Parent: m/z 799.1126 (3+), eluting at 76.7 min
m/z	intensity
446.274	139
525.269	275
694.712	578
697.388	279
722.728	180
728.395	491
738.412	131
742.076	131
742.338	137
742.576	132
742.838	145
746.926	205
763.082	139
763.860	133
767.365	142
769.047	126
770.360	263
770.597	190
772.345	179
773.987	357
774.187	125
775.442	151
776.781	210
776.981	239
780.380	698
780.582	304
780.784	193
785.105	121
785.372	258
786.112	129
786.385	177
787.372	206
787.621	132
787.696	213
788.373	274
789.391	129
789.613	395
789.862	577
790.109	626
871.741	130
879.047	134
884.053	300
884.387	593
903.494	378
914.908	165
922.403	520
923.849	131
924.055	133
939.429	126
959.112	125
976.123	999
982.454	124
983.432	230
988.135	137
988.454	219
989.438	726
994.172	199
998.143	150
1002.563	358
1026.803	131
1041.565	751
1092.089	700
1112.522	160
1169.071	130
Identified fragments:
- y4, 446.274
- y7, 775.442
- y8, 903.494
- y9, 1002.563
- y19++, 1041.565
- y19+++, 694.712
- y20++, 1092.089
- y20+++, 728.395
- b13++, 697.388
- b14++, 746.926
- b14-NH3++, 738.412
Candidates: {"IVTPQSNRPVMGIVQDTLTAVR": "90%"}
Modified residues: none
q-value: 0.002
Species: Mus musculus
Observed mass: 2394.316 Da
Termini: one end was not made by the enzyme
Stretches of unproven order: I1-V2, P4-I13, D16-L18, T19-R22

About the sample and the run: The specimen is from Mus musculus. Sample conditions: strain: mouse embryonic stem cells; material: nuclear extract; treatment: DSSO cross-linking; extract: anti-ARID1A immunoprecipitation, high-pH reversed-phase fractionated. Proteins were digested with trypsin. Fragmentation was carried out by CID, with Orbitrap Fusion Lumos as the instrument.